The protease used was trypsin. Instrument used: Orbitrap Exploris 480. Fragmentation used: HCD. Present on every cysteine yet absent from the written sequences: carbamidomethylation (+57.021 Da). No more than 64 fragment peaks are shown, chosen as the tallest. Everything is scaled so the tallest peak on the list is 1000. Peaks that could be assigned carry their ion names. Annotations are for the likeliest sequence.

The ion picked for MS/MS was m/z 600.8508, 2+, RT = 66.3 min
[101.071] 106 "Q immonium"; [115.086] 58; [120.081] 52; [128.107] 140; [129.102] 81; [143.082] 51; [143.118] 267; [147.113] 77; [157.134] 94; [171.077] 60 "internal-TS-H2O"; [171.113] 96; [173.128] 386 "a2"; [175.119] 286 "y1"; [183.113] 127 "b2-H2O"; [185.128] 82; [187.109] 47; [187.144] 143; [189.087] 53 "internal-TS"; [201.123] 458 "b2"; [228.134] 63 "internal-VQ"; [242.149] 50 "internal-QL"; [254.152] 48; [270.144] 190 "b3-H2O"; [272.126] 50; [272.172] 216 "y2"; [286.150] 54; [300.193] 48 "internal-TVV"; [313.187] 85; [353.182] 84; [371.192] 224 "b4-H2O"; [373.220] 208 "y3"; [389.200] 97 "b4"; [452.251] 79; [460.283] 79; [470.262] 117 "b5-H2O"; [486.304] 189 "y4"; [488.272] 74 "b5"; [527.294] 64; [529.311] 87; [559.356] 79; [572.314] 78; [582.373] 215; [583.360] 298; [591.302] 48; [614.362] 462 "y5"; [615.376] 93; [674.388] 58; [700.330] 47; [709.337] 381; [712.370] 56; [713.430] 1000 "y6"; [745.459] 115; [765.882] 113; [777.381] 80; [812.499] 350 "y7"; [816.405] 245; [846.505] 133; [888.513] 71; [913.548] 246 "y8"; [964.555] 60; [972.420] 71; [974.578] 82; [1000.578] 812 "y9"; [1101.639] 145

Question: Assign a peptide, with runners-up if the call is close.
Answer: {"VTSTVVQLTPR": "99%"}

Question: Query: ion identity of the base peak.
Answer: m/z: 713.430 | Ion: y6 | Description: the last 6 residues (VQLTPR), charge 1+

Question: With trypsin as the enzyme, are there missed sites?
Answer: No site was missed.